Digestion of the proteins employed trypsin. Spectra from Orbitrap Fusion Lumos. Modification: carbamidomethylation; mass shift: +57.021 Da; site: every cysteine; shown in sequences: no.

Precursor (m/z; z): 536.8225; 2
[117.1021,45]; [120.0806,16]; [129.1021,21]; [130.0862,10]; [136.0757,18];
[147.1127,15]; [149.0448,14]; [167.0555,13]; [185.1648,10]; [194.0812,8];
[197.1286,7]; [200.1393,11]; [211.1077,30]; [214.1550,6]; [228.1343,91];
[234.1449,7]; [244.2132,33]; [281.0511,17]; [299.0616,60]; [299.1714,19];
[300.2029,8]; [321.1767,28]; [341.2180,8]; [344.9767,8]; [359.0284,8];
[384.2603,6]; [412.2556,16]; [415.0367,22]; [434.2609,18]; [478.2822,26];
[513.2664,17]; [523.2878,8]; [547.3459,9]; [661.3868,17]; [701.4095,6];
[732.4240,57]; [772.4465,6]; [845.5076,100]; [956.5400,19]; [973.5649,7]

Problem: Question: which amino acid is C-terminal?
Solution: That is lysine (K).

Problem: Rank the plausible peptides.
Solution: VQIANLLSSK (99%)

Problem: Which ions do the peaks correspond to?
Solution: 845.5076 = y8, 228.1343 = b2, 732.4240 = y7, 211.1077 = b2-NH3, 321.1767 = y3, 478.2822 = y9-H2O(2+), 129.1021 = y1-H2O, 299.1714 = internal IAN, 956.5400 = y9-NH3, 434.2609 = y4, 661.3868 = y6, 412.2556 = b4, 147.1127 = y1, 200.1393 = a2, 130.0862 = y1-NH3, 547.3459 = y5, 341.2180 = b3, 973.5649 = y9, 234.1449 = y2, 384.2603 = a4